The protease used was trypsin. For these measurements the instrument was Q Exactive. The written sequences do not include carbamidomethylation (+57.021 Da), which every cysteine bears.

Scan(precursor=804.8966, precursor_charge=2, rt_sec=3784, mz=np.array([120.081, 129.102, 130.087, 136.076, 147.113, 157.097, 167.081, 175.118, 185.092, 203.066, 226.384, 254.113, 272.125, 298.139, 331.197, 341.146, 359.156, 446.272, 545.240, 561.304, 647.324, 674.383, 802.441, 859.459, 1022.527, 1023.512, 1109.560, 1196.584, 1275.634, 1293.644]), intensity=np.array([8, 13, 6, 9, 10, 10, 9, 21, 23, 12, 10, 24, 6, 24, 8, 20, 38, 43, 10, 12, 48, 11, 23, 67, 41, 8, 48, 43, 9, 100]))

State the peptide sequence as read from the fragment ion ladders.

A precursor at m/z 804.8966 with charge 2+ means a neutral mass of 1607.779 Da.

y series, C-terminal end first, starting from the mass of water plus a proton (19.018):
y1 175.118: +156.100 = R
y? 446.272: +271.154 = a stretch of undetermined residues
y? 561.304: +115.032 = D
y? 674.383: +113.079 = L/I
y? 802.441: +128.058 = Q
y? 859.459: +57.018 = G
y? 1022.527: +163.068 = Y
y? 1109.560: +87.033 = S
y? 1196.584: +87.024 = S
y? 1293.644: +97.060 = P
Delta mass, final y ion to intact peptide (MH+): 315.14 = a stretch of undetermined residues

Partial sequence: <gap 315.14>PSSYGQLD<gap 271.154>R. Mass does not tell L from I, so L stands for either.

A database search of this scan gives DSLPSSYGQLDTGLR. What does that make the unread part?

Gap 315.14 -> DSL (315.143)
Gap 271.154 -> TGL (271.153)
The peptide's calculated mass is 1607.779 Da.

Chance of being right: 99%
Identified fragments: 175.118 y(1) +R, 446.272 y(4) +TGL, 561.304 y(5) +D, 674.383 y(6) +L, 802.441 y(7) +Q, 859.459 y(8) +G, 1022.527 y(9) +Y, 1109.560 y(10) +S, 1196.584 y(11) +S, 1293.644 y(12) +P, 647.324 y(12)++, 203.066 b(2) +DS, 1275.634 y(12)-H2O, 298.139 b(3)-H2O, 157.097 internal PS-CO, 167.081 internal PS-H2O, 185.092 internal PS, 254.113 internal PSS-H2O, 272.125 internal PSS, 136.076 Y immonium